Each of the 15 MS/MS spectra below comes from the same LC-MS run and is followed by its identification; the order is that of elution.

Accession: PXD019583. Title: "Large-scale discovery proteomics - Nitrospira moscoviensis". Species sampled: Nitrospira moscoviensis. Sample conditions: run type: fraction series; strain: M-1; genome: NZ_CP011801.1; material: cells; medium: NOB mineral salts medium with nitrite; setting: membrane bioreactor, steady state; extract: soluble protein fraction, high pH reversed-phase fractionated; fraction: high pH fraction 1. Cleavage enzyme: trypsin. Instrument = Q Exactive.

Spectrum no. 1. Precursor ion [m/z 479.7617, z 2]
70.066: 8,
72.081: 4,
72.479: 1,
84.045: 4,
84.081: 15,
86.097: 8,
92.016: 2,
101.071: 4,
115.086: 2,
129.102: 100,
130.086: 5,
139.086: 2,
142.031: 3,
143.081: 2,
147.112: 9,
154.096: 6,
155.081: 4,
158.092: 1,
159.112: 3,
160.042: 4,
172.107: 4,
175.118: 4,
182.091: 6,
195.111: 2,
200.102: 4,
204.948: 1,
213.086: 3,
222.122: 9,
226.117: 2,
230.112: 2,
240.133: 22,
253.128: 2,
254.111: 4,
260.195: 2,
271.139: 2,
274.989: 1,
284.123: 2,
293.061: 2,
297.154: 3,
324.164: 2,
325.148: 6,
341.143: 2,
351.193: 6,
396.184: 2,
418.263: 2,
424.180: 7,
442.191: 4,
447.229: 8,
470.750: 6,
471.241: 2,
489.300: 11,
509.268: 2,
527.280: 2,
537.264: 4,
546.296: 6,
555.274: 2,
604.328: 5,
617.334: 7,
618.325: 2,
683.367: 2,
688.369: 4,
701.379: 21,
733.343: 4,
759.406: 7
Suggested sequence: EKPDAGTIK (prob. 99%)
Molecular formula: C41H71N11O15 | Mass error: -4.4 ppm | Backbone bonds with an ion: 6 of 8 | Neutral mass: 957.509 Da | Order not fixed by the main ion series: E1-K2, G6-T7
Interpreted peaks: {"70.066": "imm P", "84.045": "imm E-18", "84.081": "imm K-17", "86.097": "imm L/I", "129.102": "y1-18", "130.086": "y1-17", "147.112": "y1", "230.112": "AGT internal", "240.133": "b2-18", "260.195": "y2", "284.123": "PDA internal", "341.143": "PDAG internal", "351.193": "y7^2", "418.263": "y4", "442.191": "PDAGT internal", "489.300": "y5", "555.274": "PDAGTI internal", "604.328": "y6", "683.367": "y7-18", "701.379": "y7"}

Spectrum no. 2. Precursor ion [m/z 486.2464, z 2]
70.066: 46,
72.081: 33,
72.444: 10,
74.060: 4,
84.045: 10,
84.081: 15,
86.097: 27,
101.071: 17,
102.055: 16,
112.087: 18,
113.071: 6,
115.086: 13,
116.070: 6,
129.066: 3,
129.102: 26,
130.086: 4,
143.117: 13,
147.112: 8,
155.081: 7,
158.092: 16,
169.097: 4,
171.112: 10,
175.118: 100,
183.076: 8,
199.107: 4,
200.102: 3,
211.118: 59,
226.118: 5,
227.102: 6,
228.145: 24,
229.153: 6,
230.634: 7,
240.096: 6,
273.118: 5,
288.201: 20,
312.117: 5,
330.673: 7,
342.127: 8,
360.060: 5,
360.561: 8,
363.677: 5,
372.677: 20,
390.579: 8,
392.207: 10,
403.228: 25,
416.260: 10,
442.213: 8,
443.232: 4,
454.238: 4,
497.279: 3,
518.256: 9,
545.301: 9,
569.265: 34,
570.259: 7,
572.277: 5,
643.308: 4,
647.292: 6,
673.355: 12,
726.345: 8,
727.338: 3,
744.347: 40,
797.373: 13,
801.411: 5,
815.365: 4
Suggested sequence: ARPEDIDR (prob. 99%)
Molecular formula: C39H66N14O15 | Mass error: -5.1 ppm | Backbone bonds with an ion: 5 of 7 | Neutral mass: 970.478 Da | Order not fixed by the main ion series: A1-R2, I6-D7
Interpreted peaks: {"70.066": "imm P", "84.045": "imm E-18", "86.097": "imm L/I", "102.055": "imm E", "112.087": "imm R-17", "158.092": "y1-17", "175.118": "y1", "199.107": "PE-28 internal", "211.118": "b2-17", "227.102": "PE internal", "228.145": "b2", "273.118": "y2-17", "342.127": "PED internal", "363.677": "y6-18^2", "372.677": "y6^2", "403.228": "y3", "442.213": "y7-17^2", "454.238": "b4", "518.256": "y4", "569.265": "b5", "647.292": "y5", "744.347": "y6", "797.373": "b7"}

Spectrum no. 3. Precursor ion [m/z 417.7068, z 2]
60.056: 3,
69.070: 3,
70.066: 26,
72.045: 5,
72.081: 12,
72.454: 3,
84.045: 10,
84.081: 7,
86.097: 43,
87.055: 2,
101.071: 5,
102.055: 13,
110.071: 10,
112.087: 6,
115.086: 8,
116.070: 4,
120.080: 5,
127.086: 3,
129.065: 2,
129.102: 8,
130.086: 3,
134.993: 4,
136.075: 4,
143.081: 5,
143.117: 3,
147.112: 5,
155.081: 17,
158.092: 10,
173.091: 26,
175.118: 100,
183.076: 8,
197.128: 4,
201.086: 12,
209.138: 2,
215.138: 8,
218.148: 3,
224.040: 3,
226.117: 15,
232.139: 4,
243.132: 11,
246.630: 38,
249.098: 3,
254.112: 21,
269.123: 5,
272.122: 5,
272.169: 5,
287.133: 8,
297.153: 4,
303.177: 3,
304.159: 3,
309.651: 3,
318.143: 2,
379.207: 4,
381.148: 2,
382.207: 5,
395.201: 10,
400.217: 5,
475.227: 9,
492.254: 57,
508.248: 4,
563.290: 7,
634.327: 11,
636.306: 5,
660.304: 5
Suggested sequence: EAAAPGYR (prob. 99%)
Molecular formula: C36H55N11O12 | Mass error: -4.9 ppm | Backbone bonds with an ion: 5 of 7 | Neutral mass: 833.399 Da | Order not fixed by the main ion series: E1-A2, G6-Y7
Interpreted peaks: {"70.066": "imm P", "84.045": "imm E-18", "102.055": "a1", "112.087": "imm R-17", "115.086": "AA-28 internal", "127.086": "PG-28 internal", "136.075": "imm Y", "143.081": "AA internal", "155.081": "PG internal", "158.092": "y1-17", "173.091": "a2", "175.118": "y1", "183.076": "b2-18", "201.086": "b2", "226.117": "APG internal", "246.630": "y4^2", "254.112": "b3-18", "272.122": "b3", "297.153": "AAPG internal", "318.143": "PGY internal", "395.201": "y3", "475.227": "y4-17", "492.254": "y4", "563.290": "y5", "634.327": "y6"}

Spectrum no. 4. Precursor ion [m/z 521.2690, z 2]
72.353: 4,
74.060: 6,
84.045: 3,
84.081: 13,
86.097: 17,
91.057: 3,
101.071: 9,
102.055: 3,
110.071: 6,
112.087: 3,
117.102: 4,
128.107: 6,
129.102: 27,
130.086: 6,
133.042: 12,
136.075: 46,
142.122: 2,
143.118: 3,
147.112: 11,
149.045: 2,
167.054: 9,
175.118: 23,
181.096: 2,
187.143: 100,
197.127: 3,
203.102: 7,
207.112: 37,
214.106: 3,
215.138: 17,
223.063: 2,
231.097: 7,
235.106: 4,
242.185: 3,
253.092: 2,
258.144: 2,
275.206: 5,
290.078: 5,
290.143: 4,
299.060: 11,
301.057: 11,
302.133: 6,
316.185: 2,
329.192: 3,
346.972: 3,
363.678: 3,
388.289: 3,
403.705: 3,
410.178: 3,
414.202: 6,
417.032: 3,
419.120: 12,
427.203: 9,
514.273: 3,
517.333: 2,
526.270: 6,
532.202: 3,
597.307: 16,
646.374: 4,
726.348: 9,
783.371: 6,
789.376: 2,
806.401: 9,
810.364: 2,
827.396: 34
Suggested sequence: TITEAVHDR (prob. 99%)
Molecular formula: C43H72N14O16 | Mass error: -1.6 ppm | Backbone bonds with an ion: 7 of 8 | Neutral mass: 1040.523 Da | Order not fixed by the main ion series: T1-I2
Interpreted peaks: {"74.060": "a1", "84.045": "imm E-18", "86.097": "imm L/I", "102.055": "imm E", "110.071": "imm H", "112.087": "imm R-17", "175.118": "y1", "187.143": "a2", "197.127": "b2-18", "203.102": "TE-28 internal", "215.138": "b2", "231.097": "TE internal", "253.092": "HD internal", "290.143": "y2", "302.133": "TEA internal", "316.185": "b3", "363.678": "y6^2", "410.178": "y3-17", "414.202": "y7^2", "427.203": "y3", "526.270": "y4", "597.307": "y5", "726.348": "y6", "810.364": "y7-17", "827.396": "y7"}

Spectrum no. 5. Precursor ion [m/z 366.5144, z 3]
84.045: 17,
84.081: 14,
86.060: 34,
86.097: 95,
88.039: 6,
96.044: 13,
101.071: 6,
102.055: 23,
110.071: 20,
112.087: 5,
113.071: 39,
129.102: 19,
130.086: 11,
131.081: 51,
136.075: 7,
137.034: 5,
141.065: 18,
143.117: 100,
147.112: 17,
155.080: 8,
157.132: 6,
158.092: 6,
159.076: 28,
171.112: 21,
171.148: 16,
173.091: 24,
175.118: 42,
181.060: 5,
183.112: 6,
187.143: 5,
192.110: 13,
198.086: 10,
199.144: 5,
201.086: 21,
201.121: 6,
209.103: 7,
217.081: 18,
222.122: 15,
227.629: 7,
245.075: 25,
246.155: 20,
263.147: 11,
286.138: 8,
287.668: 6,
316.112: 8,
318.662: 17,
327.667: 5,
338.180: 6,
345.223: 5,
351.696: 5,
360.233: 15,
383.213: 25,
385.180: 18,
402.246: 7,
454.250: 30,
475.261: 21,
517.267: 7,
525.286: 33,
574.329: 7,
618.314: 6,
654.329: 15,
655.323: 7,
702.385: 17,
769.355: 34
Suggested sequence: GTGIDEAAHAR (prob. 99%)
Molecular formula: C44H72N16O17 | Mass error: -4.3 ppm | Backbone bonds with an ion: 8 of 10 | Neutral mass: 1096.521 Da | Order not fixed by the main ion series: G1-T2, G3-I4
Interpreted peaks: {"84.045": "imm E-18", "86.097": "imm L/I", "88.039": "imm D", "102.055": "imm E", "110.071": "imm H", "112.087": "imm R-17", "131.081": "a2", "141.065": "b2-18", "143.117": "GI-28 internal", "158.092": "y1-17", "159.076": "b2", "171.112": "GI internal", "173.091": "EA-28 internal", "175.118": "y1", "192.110": "y3^2", "198.086": "b3-18", "201.086": "EA internal", "209.103": "AH internal", "217.081": "DE-28 internal", "227.629": "y4^2", "245.075": "DE internal", "246.155": "y2", "263.147": "y5^2", "286.138": "GID internal", "316.112": "DEA internal", "318.662": "y6-18^2", "327.667": "y6^2", "383.213": "y3", "385.180": "y7^2", "454.250": "y4", "525.286": "y5", "654.329": "y6", "769.355": "y7"}

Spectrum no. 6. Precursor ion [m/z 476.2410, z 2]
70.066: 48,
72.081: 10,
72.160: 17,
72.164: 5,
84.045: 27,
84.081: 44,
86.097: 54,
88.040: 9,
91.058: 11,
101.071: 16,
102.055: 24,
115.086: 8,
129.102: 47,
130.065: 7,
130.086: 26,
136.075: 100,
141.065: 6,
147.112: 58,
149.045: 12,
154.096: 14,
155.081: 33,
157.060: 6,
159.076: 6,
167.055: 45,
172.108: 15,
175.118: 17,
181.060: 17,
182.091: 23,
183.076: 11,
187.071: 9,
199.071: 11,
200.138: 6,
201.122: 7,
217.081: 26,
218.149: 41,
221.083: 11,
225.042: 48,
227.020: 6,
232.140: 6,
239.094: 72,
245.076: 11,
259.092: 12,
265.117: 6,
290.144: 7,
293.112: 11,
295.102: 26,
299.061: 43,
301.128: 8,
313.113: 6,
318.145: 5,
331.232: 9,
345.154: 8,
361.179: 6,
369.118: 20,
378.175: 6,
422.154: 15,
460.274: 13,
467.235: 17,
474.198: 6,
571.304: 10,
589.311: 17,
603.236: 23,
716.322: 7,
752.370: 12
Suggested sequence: QAYEEIAK (prob. 99%)
Molecular formula: C42H66N10O15 | Mass error: -3.6 ppm | Backbone bonds with an ion: 6 of 7 | Neutral mass: 950.467 Da | Order not fixed by the main ion series: Q1-A2
Interpreted peaks: {"84.045": "imm E-18", "84.081": "imm K-17", "86.097": "imm L/I", "101.071": "a1", "102.055": "imm E", "129.102": "y1-18", "130.086": "y1-17", "136.075": "imm Y", "147.112": "y1", "172.108": "a2", "182.091": "b2-18", "183.076": "b2-17", "200.138": "y2-18", "201.122": "y2-17", "218.149": "y2", "331.232": "y3", "345.154": "b3-18", "422.154": "YEE internal", "460.274": "y4", "467.235": "precursor-18^2", "474.198": "b4-18", "571.304": "y5-18", "589.311": "y5", "603.236": "b5-18", "716.322": "b6-18", "752.370": "y6"}

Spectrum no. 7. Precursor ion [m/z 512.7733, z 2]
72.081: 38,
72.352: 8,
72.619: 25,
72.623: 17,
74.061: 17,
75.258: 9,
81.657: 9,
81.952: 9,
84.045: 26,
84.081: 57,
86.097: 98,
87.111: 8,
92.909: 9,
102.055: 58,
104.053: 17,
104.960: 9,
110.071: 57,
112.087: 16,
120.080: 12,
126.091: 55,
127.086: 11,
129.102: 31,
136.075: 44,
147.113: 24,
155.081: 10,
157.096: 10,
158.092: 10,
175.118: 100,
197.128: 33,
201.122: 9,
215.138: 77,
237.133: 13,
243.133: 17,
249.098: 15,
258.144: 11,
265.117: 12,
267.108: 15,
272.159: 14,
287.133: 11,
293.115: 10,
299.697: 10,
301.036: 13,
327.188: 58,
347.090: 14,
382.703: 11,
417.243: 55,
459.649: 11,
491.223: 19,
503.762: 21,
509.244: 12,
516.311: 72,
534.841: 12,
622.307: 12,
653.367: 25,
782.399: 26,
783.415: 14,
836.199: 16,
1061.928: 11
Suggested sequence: ELEHVIER (prob. 98%)
Molecular formula: C44H73N13O15 | Mass error: -2.8 ppm | Backbone bonds with an ion: 5 of 7 | Neutral mass: 1023.532 Da | Order not fixed by the main ion series: E1-L2, I6-E7
Interpreted peaks: {"72.081": "imm V", "84.045": "imm E-18", "86.097": "imm L/I", "102.055": "a1", "110.071": "imm H", "112.087": "imm R-17", "158.092": "y1-17", "175.118": "y1", "215.138": "a2", "237.133": "HV internal", "243.133": "b2", "249.098": "EH-18 internal", "267.108": "EH internal", "287.133": "y2-17", "327.188": "y5^2", "382.703": "y6-18^2", "417.243": "y3", "491.223": "b4-18", "503.762": "precursor-18^2", "516.311": "y4", "653.367": "y5"}

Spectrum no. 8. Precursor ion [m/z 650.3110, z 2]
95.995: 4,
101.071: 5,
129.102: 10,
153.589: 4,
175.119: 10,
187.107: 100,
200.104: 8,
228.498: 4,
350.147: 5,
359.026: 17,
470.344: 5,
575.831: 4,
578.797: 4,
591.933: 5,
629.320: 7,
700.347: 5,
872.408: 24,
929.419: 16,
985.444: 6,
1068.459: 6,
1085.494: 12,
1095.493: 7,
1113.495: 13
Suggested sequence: RLTEEAGDGPSPA (prob. 90%)
Molecular formula: C53H86N16O22 | Mass error: -2.2 ppm | Backbone bonds with an ion: 4 of 12 | Neutral mass: 1298.607 Da | Order not fixed by the main ion series: R1-E5, A6-D8, P10-S11, P12-A13
Interpreted peaks: {"187.107": "y2", "629.320": "b5", "872.408": "b8", "929.419": "b9", "1095.493": "b11-18"}

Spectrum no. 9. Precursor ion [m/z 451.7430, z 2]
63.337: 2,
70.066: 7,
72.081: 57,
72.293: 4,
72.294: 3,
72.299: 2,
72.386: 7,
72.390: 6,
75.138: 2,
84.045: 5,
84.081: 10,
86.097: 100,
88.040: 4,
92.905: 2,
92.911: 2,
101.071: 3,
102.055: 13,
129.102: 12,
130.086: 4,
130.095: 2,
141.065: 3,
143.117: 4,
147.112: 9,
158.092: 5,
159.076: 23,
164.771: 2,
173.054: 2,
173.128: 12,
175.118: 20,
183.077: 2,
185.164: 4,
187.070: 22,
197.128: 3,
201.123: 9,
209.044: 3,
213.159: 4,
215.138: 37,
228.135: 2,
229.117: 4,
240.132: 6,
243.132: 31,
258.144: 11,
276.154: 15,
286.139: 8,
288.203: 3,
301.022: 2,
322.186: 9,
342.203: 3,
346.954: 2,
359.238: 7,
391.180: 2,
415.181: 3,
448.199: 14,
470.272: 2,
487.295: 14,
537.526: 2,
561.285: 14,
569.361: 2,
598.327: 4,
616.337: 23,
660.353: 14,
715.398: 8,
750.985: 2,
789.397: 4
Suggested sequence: LEVLGDEK (prob. 99%)
Molecular formula: C39H67N9O15 | Mass error: -4.7 ppm | Backbone bonds with an ion: 7 of 7 | Neutral mass: 901.471 Da | Order not fixed by the main ion series: none
Interpreted peaks: {"72.081": "imm V", "84.045": "imm E-18", "84.081": "imm K-17", "86.097": "imm L/I", "88.040": "imm D", "102.055": "imm E", "129.102": "y1-18", "130.086": "y1-17", "147.112": "y1", "173.054": "GD internal", "185.164": "VL-28 internal", "201.123": "EV-28 internal", "213.159": "VL internal", "215.138": "a2", "229.117": "EV internal", "243.132": "b2", "258.144": "y2-18", "276.154": "y2", "286.139": "LGD internal", "342.203": "b3", "391.180": "y3", "415.181": "LGDE internal", "448.199": "y4", "561.285": "y5", "660.353": "y6", "789.397": "y7"}

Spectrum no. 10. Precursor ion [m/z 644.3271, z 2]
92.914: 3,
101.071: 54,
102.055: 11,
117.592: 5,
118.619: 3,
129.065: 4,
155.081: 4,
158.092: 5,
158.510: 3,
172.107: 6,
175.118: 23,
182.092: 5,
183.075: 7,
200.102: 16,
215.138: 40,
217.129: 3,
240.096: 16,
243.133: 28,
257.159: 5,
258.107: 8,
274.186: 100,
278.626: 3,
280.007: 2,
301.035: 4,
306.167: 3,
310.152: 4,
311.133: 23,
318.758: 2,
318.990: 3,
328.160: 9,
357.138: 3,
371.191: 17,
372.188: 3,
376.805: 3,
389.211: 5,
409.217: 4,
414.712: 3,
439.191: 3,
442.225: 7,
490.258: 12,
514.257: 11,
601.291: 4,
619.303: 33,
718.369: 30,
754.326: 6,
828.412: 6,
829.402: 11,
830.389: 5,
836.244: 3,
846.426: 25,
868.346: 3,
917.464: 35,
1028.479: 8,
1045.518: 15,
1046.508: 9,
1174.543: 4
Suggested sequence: LEQAQVETDVR (prob. 99%)
Molecular formula: C53H90N16O21 | Mass error: -5.4 ppm | Backbone bonds with an ion: 9 of 10 | Neutral mass: 1286.640 Da | Order not fixed by the main ion series: L1-E2
Interpreted peaks: {"101.071": "imm Q", "102.055": "imm E", "158.092": "y1-17", "172.107": "QA-28 internal", "175.118": "y1", "200.102": "QA internal", "215.138": "a2", "240.096": "EQ-18 internal", "243.133": "b2", "257.159": "y2-17", "258.107": "EQ internal", "274.186": "y2", "310.152": "y5^2", "328.160": "QAQ internal", "371.191": "b3", "372.188": "y3-17", "389.211": "y3", "414.712": "y7-18^2", "442.225": "b4", "490.258": "y4", "514.257": "y9-18^2", "601.291": "y5-18", "619.303": "y5", "718.369": "y6", "828.412": "y7-18", "829.402": "y7-17", "846.426": "y7", "917.464": "y8", "1045.518": "y9"}

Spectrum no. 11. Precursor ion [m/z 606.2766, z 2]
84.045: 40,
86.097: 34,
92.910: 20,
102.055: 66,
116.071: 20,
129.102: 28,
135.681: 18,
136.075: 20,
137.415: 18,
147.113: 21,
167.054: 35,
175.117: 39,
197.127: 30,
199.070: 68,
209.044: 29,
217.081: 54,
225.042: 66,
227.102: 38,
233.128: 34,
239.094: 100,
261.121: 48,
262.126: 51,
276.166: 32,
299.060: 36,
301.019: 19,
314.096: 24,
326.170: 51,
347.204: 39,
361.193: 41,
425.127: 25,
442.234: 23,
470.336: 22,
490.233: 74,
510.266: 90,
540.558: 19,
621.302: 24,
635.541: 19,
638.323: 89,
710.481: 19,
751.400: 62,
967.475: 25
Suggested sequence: EDSELQYATR (prob. 99%)
Molecular formula: C50H78N14O21 | Mass error: -6.6 ppm | Backbone bonds with an ion: 7 of 9 | Neutral mass: 1210.539 Da | Order not fixed by the main ion series: E1-D2, S3-E4
Interpreted peaks: {"84.045": "imm E-18", "86.097": "imm L/I", "102.055": "a1", "136.075": "imm Y", "175.117": "y1", "217.081": "a2", "276.166": "y2", "314.096": "b3-18", "347.204": "y3", "510.266": "y4", "621.302": "y5-17", "638.323": "y5", "751.400": "y6", "967.475": "y8"}

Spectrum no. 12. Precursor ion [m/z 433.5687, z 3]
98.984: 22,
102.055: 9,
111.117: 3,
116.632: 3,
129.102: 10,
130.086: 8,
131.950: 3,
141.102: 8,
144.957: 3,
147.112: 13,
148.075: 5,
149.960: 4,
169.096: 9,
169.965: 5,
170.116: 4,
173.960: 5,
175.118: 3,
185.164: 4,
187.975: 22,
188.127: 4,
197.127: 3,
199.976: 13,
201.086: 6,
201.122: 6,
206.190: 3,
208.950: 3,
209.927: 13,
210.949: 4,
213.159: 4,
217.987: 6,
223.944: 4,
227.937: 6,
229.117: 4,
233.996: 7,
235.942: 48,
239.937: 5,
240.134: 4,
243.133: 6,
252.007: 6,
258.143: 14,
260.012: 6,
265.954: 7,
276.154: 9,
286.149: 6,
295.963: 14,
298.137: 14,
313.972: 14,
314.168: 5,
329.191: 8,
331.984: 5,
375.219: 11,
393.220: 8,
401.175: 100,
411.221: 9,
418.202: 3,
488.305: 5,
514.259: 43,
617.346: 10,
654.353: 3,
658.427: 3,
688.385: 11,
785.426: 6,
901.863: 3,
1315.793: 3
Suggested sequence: REDIPAEIVEK (prob. 99%)
Molecular formula: C56H95N15O20 | Mass error: -2.7 ppm | Backbone bonds with an ion: 9 of 10 | Neutral mass: 1297.684 Da | Order not fixed by the main ion series: R1-E2
Interpreted peaks: {"102.055": "imm E", "129.102": "y1-18", "130.086": "y1-17", "147.112": "y1", "258.143": "y2-18", "276.154": "y2", "286.149": "b2", "298.137": "PAE internal", "314.168": "AEI internal", "375.219": "y3", "393.220": "y7^2", "401.175": "b3", "411.221": "IPAE internal", "488.305": "y4", "514.259": "b4", "617.346": "y5", "688.385": "y6", "785.426": "y7"}

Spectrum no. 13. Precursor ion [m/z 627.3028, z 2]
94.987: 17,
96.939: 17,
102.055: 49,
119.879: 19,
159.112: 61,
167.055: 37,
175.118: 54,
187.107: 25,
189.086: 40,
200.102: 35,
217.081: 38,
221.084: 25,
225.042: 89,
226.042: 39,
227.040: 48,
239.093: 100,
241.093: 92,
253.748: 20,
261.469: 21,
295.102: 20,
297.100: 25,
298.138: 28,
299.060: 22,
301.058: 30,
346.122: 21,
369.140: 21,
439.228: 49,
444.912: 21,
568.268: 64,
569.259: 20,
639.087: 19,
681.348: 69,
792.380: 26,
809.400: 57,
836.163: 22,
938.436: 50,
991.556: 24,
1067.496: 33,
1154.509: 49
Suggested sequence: VSEEQLETYR (prob. 99%)
Molecular formula: C53H84N14O21 | Mass error: -2.0 ppm | Backbone bonds with an ion: 5 of 9 | Neutral mass: 1252.591 Da | Order not fixed by the main ion series: V1-S2, E3-Q5, T8-Y9
Interpreted peaks: {"102.055": "imm E", "159.112": "a2", "175.118": "y1", "187.107": "b2", "298.138": "b3-18", "346.122": "SEE internal", "439.228": "y3", "568.268": "y4", "569.259": "y9-17^2", "681.348": "y5", "792.380": "y6-17", "1067.496": "y8"}

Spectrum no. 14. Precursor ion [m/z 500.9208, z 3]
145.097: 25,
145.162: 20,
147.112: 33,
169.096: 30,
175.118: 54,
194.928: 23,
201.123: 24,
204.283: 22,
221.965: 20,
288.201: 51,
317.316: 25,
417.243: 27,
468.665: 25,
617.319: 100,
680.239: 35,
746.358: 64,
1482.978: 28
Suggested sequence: ATDLSPAVEAEEIR (prob. 90%)
Molecular formula: C63H105N17O25 | Mass error: -4.1 ppm | Backbone bonds with an ion: 5 of 13 | Neutral mass: 1499.741 Da | Order not fixed by the main ion series: A1-V8, A10-E11
Interpreted peaks: {"145.097": "a2", "169.096": "PA internal", "175.118": "y1", "201.123": "LS internal", "288.201": "y2", "417.243": "y3", "617.319": "y5", "746.358": "y6"}

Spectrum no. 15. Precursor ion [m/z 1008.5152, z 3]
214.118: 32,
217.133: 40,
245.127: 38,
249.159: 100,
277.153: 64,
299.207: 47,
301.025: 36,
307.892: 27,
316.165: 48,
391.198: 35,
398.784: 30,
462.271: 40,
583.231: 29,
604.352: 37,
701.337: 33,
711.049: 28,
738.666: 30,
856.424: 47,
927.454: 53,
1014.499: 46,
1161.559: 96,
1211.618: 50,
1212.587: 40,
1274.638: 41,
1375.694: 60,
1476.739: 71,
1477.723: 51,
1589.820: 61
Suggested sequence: LYVGGLPFAATESQLTTLFSAHGTVESAR (prob. 90%)
Molecular formula: C136H211N35O43 | Mass error: -5.4 ppm | Backbone bonds with an ion: 9 of 28 | Neutral mass: 3022.524 Da | Order not fixed by the main ion series: L1-Y2, V3-Q14, H22-R29
Interpreted peaks: {"214.118": "VGG internal", "217.133": "PF-28 internal", "245.127": "PF internal", "249.159": "a2", "277.153": "b2", "316.165": "y3-17", "391.198": "FAAT internal", "856.424": "y8", "927.454": "y9", "1014.499": "y10", "1161.559": "y11", "1274.638": "y12", "1375.694": "y13", "1476.739": "y14", "1589.820": "y15"}